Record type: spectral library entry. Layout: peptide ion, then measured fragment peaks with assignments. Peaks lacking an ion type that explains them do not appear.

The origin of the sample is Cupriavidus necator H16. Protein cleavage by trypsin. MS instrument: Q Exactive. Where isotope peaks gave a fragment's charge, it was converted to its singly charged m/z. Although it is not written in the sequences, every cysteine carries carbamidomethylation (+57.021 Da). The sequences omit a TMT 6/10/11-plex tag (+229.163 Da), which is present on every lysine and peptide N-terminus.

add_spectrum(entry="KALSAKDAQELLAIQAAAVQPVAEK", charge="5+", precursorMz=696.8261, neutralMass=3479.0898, mzs=np.array([2027.250, 1956.212, 1843.129, 772.478, 1730.047, 2140.333, 2268.394, 2339.431, 576.356, 376.277, 101.072, 169.134, 230.171, 505.320, 1401.905, 882.528, 883.508, 1601.003, 675.424, 197.129, 900.536, 1815.135, 242.151, 143.118, 2112.338, 200.104, 313.189, 143.082, 1472.948, 228.135, 185.129, 171.113, 157.134, 1070.679]), intensities=np.array([1.00, 0.56, 0.49, 0.31, 0.31, 0.21, 0.14, 0.14, 0.10, 0.07, 0.05, 0.04, 0.04, 0.04, 0.04, 0.04, 0.03, 0.03, 0.03, 0.03, 0.02, 0.02, 0.02, 0.02, 0.02, 0.02, 0.01, 0.01, 0.01, 0.01, 0.01, 0.01, 0.01, 0.01]), assignment=["b13", "b12", "b11", "y5", "b10", "b14", "b15", "b16", "y3", "y1", "imm(Q)", "internal-PV-CO", "intact tag", "y2", "b7", "y6-H2O", "y6-NH3", "b9", "y4", "internal-PV", "y6", "a11", "internal-IQ", "internal-AV-CO", "a14", "internal-AQ", "internal-AIQ", "internal-AA", "b8", "internal-VQ", "internal-AL", "internal-AV", "internal-AL-CO", "b14 2+"])
Chance of being right: 99%

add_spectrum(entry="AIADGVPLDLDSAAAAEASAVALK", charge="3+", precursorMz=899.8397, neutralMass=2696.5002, mzs=np.array([756.449, 376.278, 560.400, 326.173, 489.363, 659.468, 1081.614, 554.285, 230.172, 657.380, 817.537, 728.454, 1449.786, 888.575, 600.358, 1194.701, 730.507, 966.587, 1017.616, 183.151, 1088.654, 1538.834, 211.146, 414.294, 201.088, 439.258, 1159.692, 301.209, 1309.728, 853.502, 143.083, 1378.745, 641.320, 272.126]), intensities=np.array([1.00, 0.30, 0.27, 0.27, 0.23, 0.20, 0.17, 0.17, 0.16, 0.16, 0.13, 0.13, 0.11, 0.09, 0.08, 0.08, 0.08, 0.08, 0.07, 0.05, 0.05, 0.05, 0.04, 0.04, 0.04, 0.04, 0.04, 0.04, 0.03, 0.03, 0.03, 0.03, 0.03, 0.03]), assignment=["b6", "y1", "y3", "internal-PLD", "y2", "y4", "b9", "internal-PLDLD", "intact tag", "b5", "y6", "a6", "b13-H2O", "y7", "b4", "b10", "y5", "b8", "y8", "internal-PL-CO", "y9", "b14", "internal-PL", "b2", "internal-AE", "internal-PLDL", "y10", "b1", "b11", "b7", "internal-AA", "b12-H2O", "internal-PLDLDS", "internal-DGV"])
Chance of being right: 99%

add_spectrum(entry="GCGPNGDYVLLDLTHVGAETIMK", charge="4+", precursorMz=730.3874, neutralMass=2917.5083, mzs=np.array([887.391, 507.319, 136.077, 1050.455, 376.278, 978.553, 504.247, 110.072, 1149.523, 230.172, 1077.623, 447.225, 870.365, 772.365, 1214.681, 620.403, 2281.123, 721.453, 715.343, 1262.606, 1770.010, 239.116, 850.490, 237.136, 342.205, 209.141, 1656.928, 1998.002, 467.228, 1022.456, 352.200, 2198.082, 960.539, 1823.899]), intensities=np.array([1.00, 0.91, 0.83, 0.52, 0.50, 0.45, 0.34, 0.34, 0.31, 0.24, 0.16, 0.15, 0.15, 0.15, 0.14, 0.13, 0.12, 0.12, 0.11, 0.10, 0.10, 0.08, 0.08, 0.08, 0.08, 0.08, 0.08, 0.07, 0.07, 0.06, 0.06, 0.06, 0.06, 0.06]), assignment=["b7", "y2", "imm(Y)", "b8", "y1", "y7", "b3", "imm(H)", "b9", "intact tag", "y8", "b2", "b7-NH3", "b6", "y9", "y3", "b20-H2O", "y4", "b5", "b10", "y14", "internal-TH", "y5", "internal-HV", "internal-LLD", "internal-HV-CO", "y13", "b17", "internal-DLTH", "a8", "internal-LTH", "b19", "y7-H2O", "b15-H2O"])
Chance of being right: 99%

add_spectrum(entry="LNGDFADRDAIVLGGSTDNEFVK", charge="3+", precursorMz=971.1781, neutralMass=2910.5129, mzs=np.array([2911.534, 230.172, 376.278, 2047.035, 629.349, 865.502, 1516.804, 1417.735, 1233.610, 1950.057, 2283.191, 475.347, 622.416, 962.480, 1282.652, 1629.887, 2290.125, 343.257, 315.262, 2437.196, 2536.257, 2161.093, 1389.740, 1395.742, 1287.619, 1488.806, 1686.915, 1304.649, 1216.591, 776.417, 1285.144, 120.082, 980.524]), intensities=np.array([1.00, 0.30, 0.21, 0.17, 0.14, 0.13, 0.12, 0.11, 0.11, 0.10, 0.10, 0.10, 0.09, 0.09, 0.09, 0.09, 0.09, 0.08, 0.06, 0.05, 0.05, 0.05, 0.05, 0.04, 0.04, 0.04, 0.04, 0.04, 0.04, 0.03, 0.03, 0.03, 0.03]), assignment=["precursor", "intact tag", "y1", "b18", "b4", "y5", "b12", "b11", "b9", "y16", "y19", "y2", "y3", "b7", "y10", "b13", "b20", "b1", "a1", "b21", "b22", "b19", "a11", "y11", "b10-NH3", "a12", "b14", "b10", "b9-NH3", "b5", "y22 2+", "imm(F)", "y6"])
Chance of being right: 99%

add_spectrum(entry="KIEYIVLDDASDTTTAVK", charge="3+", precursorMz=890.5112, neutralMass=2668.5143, mzs=np.array([1105.707, 1204.775, 992.622, 376.277, 1547.915, 230.172, 1432.886, 475.347, 546.383, 1077.711, 647.431, 964.627, 748.479, 1821.014, 849.525, 1317.858, 1051.582, 964.547, 136.077, 1618.953, 829.552, 587.430, 801.562, 1176.781, 1237.641, 1352.670, 700.513]), intensities=np.array([1.00, 0.89, 0.77, 0.64, 0.60, 0.57, 0.39, 0.29, 0.27, 0.26, 0.23, 0.20, 0.15, 0.15, 0.15, 0.14, 0.14, 0.10, 0.10, 0.10, 0.09, 0.08, 0.07, 0.07, 0.07, 0.06, 0.06]), assignment=["b5", "b6", "b4", "y1", "b9", "intact tag", "b8", "y2", "y3", "a5", "y4", "a4", "y5", "b12", "y6", "b7", "y8", "y7", "imm(Y)", "b10", "b3", "b1", "a3", "a6", "y10", "y11", "b2"])
Chance of being right: 99%